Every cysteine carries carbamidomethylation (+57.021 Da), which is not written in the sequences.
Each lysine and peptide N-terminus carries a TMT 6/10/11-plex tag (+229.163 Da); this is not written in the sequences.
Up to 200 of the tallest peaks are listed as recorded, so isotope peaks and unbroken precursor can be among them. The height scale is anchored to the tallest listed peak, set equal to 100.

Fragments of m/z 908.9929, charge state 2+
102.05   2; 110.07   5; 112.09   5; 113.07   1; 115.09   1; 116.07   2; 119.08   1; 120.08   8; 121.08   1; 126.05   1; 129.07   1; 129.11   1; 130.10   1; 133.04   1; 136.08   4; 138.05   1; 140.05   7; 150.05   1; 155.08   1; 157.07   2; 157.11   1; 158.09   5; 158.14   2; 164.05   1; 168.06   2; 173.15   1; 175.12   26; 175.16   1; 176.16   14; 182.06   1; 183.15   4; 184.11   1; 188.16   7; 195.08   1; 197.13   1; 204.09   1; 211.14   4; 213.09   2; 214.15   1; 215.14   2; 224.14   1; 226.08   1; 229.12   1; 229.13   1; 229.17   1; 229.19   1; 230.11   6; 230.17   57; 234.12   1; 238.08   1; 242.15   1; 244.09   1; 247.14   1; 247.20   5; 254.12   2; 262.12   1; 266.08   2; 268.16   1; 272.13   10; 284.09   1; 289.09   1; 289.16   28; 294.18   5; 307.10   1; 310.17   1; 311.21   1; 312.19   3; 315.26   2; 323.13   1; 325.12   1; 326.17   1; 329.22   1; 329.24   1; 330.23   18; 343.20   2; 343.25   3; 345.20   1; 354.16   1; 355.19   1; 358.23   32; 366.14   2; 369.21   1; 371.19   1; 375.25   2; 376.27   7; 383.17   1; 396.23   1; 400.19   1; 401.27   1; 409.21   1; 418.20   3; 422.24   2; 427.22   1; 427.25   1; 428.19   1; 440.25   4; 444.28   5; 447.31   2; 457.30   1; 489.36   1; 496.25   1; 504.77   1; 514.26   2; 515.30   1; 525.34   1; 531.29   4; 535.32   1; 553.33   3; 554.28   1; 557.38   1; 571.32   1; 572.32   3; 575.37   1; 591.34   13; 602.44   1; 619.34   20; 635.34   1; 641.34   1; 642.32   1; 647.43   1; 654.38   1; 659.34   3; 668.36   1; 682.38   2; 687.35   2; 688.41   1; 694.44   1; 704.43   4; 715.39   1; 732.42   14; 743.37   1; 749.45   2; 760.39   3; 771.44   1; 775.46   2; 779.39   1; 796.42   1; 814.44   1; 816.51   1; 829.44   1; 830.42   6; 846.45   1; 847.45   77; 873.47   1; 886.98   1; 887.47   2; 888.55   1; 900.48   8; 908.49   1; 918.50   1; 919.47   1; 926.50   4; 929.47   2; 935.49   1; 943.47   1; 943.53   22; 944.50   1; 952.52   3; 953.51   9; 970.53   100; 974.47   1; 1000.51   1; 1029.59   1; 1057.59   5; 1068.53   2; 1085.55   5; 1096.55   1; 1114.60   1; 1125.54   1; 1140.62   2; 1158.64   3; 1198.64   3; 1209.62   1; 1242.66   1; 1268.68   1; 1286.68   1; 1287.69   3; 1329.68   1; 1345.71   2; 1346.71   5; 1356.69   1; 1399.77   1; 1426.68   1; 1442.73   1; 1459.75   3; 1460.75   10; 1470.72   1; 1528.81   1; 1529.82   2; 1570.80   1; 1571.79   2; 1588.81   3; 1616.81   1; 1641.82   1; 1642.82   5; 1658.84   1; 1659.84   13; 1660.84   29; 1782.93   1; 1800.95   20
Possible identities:
1) QNFLDPLTQLENR, 99%
PTMs: only the fixed ones
Molecular formula: C77[13C]4H130N21[15N]O25
Theoretical neutral mass: 1815.9682 Da
Error: +1.7 ppm
Share of listed intensity explained: 65%
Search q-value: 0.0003
From protein: Endophilin-A (NEMVEDRAFT_v1g194841, A7SYP4)
Protein's organism: Nematostella vectensis
Neutral mass: 1815.971 Da
Residues whose order the peaks leave open: none
Peak assignments: y1 = 175.12, y2 = 289.16, y3 = 418.20, y4 = 531.29, y5 = 659.34, y6 = 760.39, y7 = 873.47, y8 = 970.53, y9 = 1085.55, y10 = 1198.64, y11 = 1345.71, y12 = 1459.75, b1 = 358.23, b3 = 619.34, b4 = 732.42, b5 = 847.45, b6 = 944.50, b7 = 1057.59, b8 = 1158.64, b9 = 1286.68, b10 = 1399.77, b11 = 1528.81, y1-H2O = 157.11, y1-NH3 = 158.09, y2-NH3 = 272.13, y3-H2O = 400.19, y4-NH3 = 514.26, y5-H2O = 641.34, y5-NH3 = 642.32, y6-NH3 = 743.37, y8-H2O = 952.52, y8-NH3 = 953.51, y9-NH3 = 1068.53, y12-NH3 = 1442.73, b4-NH3 = 715.39, b5-H2O = 829.44, b5-NH3 = 830.42, b8-H2O = 1140.62, b9-H2O = 1268.68, a1 = 330.23, a2 = 444.28, a3 = 591.34, a4 = 704.43, a7 = 1029.59, int(PL-CO) = 183.15, int(LT-H2O) = 197.13, int(PL) = 211.14, int(DP) = 213.09, int(QL-CO) = 214.15, int(LT) = 215.14, int(EN-H2O) = 226.08, int(LD) = 229.12, int(TQ) = 230.11, int(NF-CO) = 234.12, int(QL) = 242.15, int(EN) = 244.09, int(NF) = 262.12, int(PLT-H2O) = 294.18, int(PLT) = 312.19, int(LDP) = 326.17, int(LTQ) = 343.20, int(QLE) = 371.19, int(DPLT) = 427.22, int(PLTQ) = 440.25, int(PLTQL) = 553.33, int(PLTQLE) = 682.38, immonium E = 102.05, immonium R-NH3 = 112.09, immonium F = 120.08, immonium R = 129.11, intact tag = 230.17, immonium F M+1 = 121.08

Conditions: Sample organism: Nematostella vectensis. The sample: material: decellularized mesoglea (extracellular matrix). The digestion used trypsin. The instrument in this experiment was Q Exactive.